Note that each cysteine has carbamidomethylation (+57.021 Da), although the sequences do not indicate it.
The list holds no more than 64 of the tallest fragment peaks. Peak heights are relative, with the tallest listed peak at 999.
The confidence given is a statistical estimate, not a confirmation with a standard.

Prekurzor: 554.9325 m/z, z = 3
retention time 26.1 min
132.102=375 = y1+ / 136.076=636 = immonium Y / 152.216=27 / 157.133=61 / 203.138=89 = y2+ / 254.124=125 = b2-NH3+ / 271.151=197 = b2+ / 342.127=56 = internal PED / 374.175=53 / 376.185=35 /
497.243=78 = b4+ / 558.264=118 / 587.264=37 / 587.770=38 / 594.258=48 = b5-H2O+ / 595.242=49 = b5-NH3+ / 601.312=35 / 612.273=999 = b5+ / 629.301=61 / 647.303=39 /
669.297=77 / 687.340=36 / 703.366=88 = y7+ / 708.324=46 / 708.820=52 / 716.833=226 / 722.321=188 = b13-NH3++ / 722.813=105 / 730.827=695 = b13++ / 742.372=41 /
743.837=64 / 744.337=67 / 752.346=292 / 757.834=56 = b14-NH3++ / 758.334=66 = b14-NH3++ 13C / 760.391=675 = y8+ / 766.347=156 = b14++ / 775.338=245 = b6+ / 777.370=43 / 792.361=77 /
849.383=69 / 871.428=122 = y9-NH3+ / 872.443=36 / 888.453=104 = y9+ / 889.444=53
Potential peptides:
#1 NRPEDYQGGRTGEAI - almost certain, 99%
Precursor error: -0.1 ppm; Bonds covered: 8 of 14; From protein: Protein disulfide-isomerase A6 (PDIA6, Q15084); Specificity: one end was not made by the enzyme

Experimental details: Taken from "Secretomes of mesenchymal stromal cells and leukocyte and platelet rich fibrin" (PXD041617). The specimen is from Homo sapiens. The sample: material: L-PRF conditioned medium; extract: conditioned medium, 3 kDa ultrafiltration. The proteins underwent trypsin digestion. MS/MS on LTQ Orbitrap Elite, fragmentation by HCD.